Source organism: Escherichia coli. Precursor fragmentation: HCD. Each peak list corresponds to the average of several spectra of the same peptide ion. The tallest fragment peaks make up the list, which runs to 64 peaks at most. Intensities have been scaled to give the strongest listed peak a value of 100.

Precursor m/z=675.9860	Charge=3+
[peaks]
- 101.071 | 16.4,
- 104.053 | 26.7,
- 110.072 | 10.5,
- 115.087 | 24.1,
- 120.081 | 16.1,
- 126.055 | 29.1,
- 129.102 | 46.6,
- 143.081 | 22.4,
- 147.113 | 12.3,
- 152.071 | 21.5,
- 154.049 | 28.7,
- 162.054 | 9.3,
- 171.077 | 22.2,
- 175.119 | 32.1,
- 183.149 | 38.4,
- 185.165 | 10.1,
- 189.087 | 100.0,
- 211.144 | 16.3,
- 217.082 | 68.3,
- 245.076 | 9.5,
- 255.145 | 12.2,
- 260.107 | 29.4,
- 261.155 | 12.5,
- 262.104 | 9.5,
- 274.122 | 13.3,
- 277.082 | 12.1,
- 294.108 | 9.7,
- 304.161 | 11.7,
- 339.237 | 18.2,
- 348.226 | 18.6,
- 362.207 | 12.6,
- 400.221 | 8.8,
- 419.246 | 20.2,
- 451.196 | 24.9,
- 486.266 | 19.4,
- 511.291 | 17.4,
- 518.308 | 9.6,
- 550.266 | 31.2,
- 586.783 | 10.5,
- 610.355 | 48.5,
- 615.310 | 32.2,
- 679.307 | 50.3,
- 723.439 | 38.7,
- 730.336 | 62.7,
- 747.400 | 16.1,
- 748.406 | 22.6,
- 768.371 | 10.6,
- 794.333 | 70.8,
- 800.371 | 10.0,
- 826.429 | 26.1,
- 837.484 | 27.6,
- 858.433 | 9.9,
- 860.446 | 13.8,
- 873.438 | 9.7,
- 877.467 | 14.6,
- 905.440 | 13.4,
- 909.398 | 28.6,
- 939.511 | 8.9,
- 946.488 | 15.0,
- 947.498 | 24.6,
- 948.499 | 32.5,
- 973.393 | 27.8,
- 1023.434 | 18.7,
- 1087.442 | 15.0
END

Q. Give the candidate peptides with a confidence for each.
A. SEPIKGDVLNY(ox)DEVM(ox)ER [confident]

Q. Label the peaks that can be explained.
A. 104.053 is M immonium | 175.119 is y1 | 189.087 is a2 | 217.082 is b2 | 304.161 is y2 | 339.237 is int(PIK) | 400.221 is int(KGDV) | 451.196 is y3 | 486.266 is y4-CH4SO | 511.291 is int(PIKGD) | 550.266 is y4 | 610.355 is int(PIKGDV) | 615.310 is y5-CH4SO | 679.307 is y5 | 730.336 is b13-NH3^2 | 768.371 is y13-CH4SO^2 | 794.333 is y6 | 800.371 is y13^2 | 826.429 is b8 | 873.438 is y15-CH4SO^2 | 905.440 is y15^2 | 909.398 is y7-CH4SO | 939.511 is b9 | 973.393 is y7 | 1023.434 is y8-CH4SO | 1087.442 is y8

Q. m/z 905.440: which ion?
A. m/z 905.440 is y15^2: the last 15 residues (PIKGDVLNYDEVMER), charge 2+.

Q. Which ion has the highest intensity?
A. m/z 189.087 is labelled a2, which refers to the first 2 residues (SE), charge 1+, minus CO.

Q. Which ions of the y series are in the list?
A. y1, y2, y3, y4, y5, y6, y7, y8, y13 and y15.

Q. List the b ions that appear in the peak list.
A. b2, b8 and b9.